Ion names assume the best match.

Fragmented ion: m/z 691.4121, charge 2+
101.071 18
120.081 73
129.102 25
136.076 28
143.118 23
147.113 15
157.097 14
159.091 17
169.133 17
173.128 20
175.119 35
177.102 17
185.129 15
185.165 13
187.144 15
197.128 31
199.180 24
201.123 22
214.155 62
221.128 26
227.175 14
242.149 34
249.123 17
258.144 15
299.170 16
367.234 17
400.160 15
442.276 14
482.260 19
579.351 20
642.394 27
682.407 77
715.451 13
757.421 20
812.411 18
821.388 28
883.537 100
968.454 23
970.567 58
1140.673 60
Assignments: y1 +R (175.119) | y7 (715.451) | y9 +PA (883.537) | y9++ (442.276) | y10 +S (970.567) | y12 +GL (1140.673) | b2 +QI (242.149) | b3 +G (299.170) | b5-NH3 (482.260) | a1 (101.071) | a2 (214.155) | precursor-H2O++ (682.407) | internal-LS-CO (173.128) | internal-LS (201.123) | internal-GLS (258.144)
Best match: QIGLSPASIVAGLR
Confidence: 90%
Other candidates: none in contention
Formula: C61H108N18O18 | Precursor mass error: +0.5 ppm | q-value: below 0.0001

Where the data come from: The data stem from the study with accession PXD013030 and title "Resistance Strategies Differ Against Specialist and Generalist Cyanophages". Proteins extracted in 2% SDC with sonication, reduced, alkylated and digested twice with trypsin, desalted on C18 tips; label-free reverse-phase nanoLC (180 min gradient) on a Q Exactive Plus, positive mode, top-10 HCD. Proteins were proteolysed with trypsin. The fragmentation method was HCD.